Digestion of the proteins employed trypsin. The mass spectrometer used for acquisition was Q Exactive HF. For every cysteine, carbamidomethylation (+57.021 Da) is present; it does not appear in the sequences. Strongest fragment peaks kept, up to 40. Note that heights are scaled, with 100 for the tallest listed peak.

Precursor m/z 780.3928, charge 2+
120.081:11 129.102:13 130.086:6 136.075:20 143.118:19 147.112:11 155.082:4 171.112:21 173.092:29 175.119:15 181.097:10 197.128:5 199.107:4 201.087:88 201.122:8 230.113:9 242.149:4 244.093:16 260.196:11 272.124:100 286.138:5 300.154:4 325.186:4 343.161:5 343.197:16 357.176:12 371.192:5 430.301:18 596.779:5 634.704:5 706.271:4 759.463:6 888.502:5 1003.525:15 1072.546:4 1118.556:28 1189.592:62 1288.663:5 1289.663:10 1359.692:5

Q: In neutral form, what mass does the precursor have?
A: Subtract 1.00728 from the m/z and multiply the result by 2: 1558.771 Da.

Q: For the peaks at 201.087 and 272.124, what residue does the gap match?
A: Observed 71.037, residue mass 71.037, matched to alanine (A).

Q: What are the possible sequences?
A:
#1 AEAVADDETLDGLIK (firm)

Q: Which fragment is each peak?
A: 129.10 = y1-H2O | 130.09 = y1-NH3 | 143.12 = int(AV-CO) | 147.11 = y1 | 171.11 = int(AV) | 173.09 = a2 | 201.09 = b2 | 242.15 = int(AVA) | 260.20 = y2 | 272.12 = b3 | 286.14 = int(VAD) | 300.15 = int(EAV) | 343.20 = a4 | 357.18 = int(AVAD) | 371.19 = b4 | 430.30 = y4 | 759.46 = y7 | 888.50 = y8 | 1003.53 = y9 | 1118.56 = y10 | 1189.59 = y11 | 1288.66 = y12 | 1359.69 = y13

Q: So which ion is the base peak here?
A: Identity of m/z 272.124: b3 - the first 3 residues (AEA), charge 1+.

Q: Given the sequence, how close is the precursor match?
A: The calculated value is m/z 780.3936, and the resulting error is -1.0 ppm.

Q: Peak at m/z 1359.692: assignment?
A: Assignment for m/z 1359.692: y13, i.e. the last 13 residues (AVADDETLDGLIK), charge 1+.